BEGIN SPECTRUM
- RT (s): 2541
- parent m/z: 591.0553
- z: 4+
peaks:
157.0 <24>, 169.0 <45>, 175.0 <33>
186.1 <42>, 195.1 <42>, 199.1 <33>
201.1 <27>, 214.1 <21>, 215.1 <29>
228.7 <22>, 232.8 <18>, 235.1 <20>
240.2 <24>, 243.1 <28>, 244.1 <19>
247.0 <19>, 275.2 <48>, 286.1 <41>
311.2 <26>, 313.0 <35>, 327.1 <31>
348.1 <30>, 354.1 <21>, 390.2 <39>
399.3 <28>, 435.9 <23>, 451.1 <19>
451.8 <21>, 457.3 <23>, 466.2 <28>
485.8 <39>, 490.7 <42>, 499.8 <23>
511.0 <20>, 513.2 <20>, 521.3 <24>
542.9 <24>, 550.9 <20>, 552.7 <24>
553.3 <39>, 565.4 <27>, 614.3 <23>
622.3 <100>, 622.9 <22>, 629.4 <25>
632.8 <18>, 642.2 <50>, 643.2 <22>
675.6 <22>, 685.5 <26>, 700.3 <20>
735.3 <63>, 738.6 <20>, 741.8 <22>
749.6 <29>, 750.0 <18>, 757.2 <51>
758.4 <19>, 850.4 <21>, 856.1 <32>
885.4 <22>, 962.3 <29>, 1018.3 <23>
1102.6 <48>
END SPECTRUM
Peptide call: RELNEDKLEKLEELTMDGAK (confidence 0.99)
Chemical formula: C99H169N27O37S
Calculated monoisotopic mass: 2360.1893 Da
Mass error: +1.2 ppm
Explained intensity: 32%
Bonds covered: 12 of 19
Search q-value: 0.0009
From protein: Nucleolar protein 56 (NOP56, O00567)
Location: 221-240
Order taken from the database: R1-E2, L8-E12, G18-K20
Fragment matches: 275.2 [y3], 390.2 [y4], 521.3 [y5], 622.3 [y6], 735.3 [y7], 286.1 [b2], 399.3 [b3], 513.2 [b4], 642.2 [b5], 757.2 [b6], 885.4 [b7], 749.6 [b12++], 201.1 [y2-NH3], 614.3 [a5 or b15+++], 643.2 [b5 13C], 758.4 [b6 13C]

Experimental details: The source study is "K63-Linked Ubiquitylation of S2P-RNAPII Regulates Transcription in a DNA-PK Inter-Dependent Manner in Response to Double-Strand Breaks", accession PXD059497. organism=Homo sapiens. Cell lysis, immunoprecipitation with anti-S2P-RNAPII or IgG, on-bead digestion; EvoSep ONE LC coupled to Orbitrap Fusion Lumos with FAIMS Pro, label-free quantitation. enzyme=trypsin. MS instrument: Orbitrap Fusion Lumos | fragmentation: HCD. Expect fragment mass errors of up to 0.5 m/z.